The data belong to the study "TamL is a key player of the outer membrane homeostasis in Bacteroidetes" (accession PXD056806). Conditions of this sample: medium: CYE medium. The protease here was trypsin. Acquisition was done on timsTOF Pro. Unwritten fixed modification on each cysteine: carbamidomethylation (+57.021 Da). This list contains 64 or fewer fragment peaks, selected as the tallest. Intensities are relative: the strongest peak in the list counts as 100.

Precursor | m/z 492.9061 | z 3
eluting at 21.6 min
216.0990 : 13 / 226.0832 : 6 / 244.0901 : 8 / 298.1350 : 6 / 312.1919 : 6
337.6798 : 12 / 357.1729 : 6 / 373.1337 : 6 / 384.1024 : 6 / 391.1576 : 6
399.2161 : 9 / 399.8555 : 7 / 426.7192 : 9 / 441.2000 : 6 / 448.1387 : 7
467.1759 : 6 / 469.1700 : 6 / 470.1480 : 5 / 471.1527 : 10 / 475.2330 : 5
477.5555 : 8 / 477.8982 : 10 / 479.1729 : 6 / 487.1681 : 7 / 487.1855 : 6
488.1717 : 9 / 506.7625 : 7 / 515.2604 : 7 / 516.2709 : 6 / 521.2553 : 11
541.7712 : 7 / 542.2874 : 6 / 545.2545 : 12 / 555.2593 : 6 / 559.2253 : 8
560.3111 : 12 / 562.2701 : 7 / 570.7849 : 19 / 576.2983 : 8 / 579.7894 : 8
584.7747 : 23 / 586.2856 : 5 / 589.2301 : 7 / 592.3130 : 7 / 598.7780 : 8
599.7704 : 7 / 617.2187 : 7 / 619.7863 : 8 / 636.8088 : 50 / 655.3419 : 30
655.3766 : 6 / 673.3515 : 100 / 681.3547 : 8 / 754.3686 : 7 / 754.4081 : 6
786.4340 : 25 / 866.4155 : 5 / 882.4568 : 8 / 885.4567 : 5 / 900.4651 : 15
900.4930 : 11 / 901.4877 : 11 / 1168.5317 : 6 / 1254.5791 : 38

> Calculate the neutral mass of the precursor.
Evaluating 3 × (m/z − 1.00728) gives 1475.696 Da.

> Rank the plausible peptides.
GFNEENLPKDGEK
Probability correct: 99%
Close rivals: n/a

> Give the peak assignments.
mz,ion
373.1337,NEE internal
515.2604,b9(2+)
559.2253,b5-H2O
570.7849,y10-H2O(2+)
576.2983,y5
579.7894,y10(2+)
636.8088,y11(2+)
655.3419,y6-H2O
673.3515,y6
786.4340,y7
882.4568,y8-H2O
900.4651,y8
1254.5791,y11-H2O

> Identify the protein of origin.
Coproporphyrinogen-III oxidase (Fjoh_2542, A5FGU6), residues 255 to 267.

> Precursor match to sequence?
The mass error is +4.9 ppm, as the calculated m/z is 492.9037.

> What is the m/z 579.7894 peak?
That peak, m/z 579.7894, is y10(2+): the last 10 residues (EENLPKDGEK), charge 2+.

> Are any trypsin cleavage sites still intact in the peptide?
Missed cleavages: 1; C-terminal to K9.